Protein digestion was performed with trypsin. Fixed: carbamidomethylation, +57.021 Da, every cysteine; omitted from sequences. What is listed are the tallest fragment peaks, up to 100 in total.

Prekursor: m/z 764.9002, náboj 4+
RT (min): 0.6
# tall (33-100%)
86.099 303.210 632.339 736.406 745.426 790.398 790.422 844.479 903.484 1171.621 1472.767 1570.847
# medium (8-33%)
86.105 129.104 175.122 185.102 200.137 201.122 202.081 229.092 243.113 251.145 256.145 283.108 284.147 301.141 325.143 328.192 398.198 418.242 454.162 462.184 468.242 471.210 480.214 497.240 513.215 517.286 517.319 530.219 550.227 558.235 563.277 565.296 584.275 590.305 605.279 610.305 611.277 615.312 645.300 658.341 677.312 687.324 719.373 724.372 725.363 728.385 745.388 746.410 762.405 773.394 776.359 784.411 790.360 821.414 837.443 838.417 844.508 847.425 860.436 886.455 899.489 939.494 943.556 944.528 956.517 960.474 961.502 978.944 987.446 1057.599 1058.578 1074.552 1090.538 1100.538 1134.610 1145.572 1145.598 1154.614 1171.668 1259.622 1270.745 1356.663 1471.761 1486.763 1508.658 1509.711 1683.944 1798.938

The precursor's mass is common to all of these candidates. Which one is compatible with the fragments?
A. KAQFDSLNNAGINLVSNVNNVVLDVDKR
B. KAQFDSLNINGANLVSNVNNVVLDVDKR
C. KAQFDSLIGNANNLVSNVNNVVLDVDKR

Choice C, KAQFDSLIGNANNLVSNVNNVVLDVDKR. Ion types: b and y; matched: 22 for A, 22 for B and 26 for C.

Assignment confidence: 99%
Ions assigned: 844.48 is y7, 1570.85 is y14, 303.21 is y2, 790.40 is b7, 632.34 is y5, 745.43 is y6, 1171.62 is y10, 903.48 is b8, 1472.77 is y13 iso1, 736.41 is y13 2+, 86.10 is imm(L/I), 677.31 is b6, 1683.94 is y15, 1356.66 is b13-NH3, 328.19 is b3, 1471.76 is y13, 517.32 is y4, 773.39 is b7-NH3, 1154.61 is y10-NH3, 1259.62 is b12, 961.50 is b27 3+, 1145.60 is b11, 784.41 is b15-H2O 2+, 899.49 is y16 2+, 1074.55 is b10, 943.56 is y8, 1486.76 is b14, 202.08 is SN internal, 418.24 is y3, 229.09 is NN internal, 200.14 is b2, 175.12 is y1, 615.31 is y5-NH3, 201.12 is SL internal, 1057.60 is y9, 956.52 is y17 2+, 886.46 is b8-NH3, 728.39 is y6-NH3